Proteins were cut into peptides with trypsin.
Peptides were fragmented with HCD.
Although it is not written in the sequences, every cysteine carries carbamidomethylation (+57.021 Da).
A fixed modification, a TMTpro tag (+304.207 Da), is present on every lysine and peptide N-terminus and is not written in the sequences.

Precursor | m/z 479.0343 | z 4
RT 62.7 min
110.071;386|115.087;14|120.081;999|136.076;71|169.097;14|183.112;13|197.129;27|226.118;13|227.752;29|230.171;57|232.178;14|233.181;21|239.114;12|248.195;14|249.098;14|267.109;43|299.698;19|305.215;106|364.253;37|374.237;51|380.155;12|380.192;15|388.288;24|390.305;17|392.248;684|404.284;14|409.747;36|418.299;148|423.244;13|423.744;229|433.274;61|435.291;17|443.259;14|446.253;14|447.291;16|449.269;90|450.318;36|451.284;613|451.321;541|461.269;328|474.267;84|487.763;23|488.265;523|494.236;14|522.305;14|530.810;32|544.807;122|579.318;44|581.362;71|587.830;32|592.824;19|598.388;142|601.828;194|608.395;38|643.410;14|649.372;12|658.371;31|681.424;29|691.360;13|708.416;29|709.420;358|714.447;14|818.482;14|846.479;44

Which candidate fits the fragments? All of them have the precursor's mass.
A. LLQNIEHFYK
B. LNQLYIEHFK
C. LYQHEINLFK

C, LYQHEINLFK.

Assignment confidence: 99%
Fragment matches: [(110.071, "Imm-H"), (120.081, "Imm-F"), (136.076, "Imm-Y"), (239.114, "internal HE-CO"), (249.098, "internal HE-H2O"), (267.109, "internal HE"), (299.698, "y2++"), (305.215, "cleaved tag"), (380.192, "internal HEI"), (390.305, "a1+"), (418.299, "b1+"), (423.744, "b4++"), (451.321, "y1+"), (488.265, "b5++"), (494.236, "internal HEIN"), (544.807, "b6++"), (581.362, "b2+"), (592.824, "b7-H2O++"), (598.388, "y2+"), (601.828, "b7++"), (649.372, "b8-H2O++"), (658.371, "b8++"), (681.424, "a3+"), (709.420, "b3+"), (818.482, "a4+"), (846.479, "b4+")]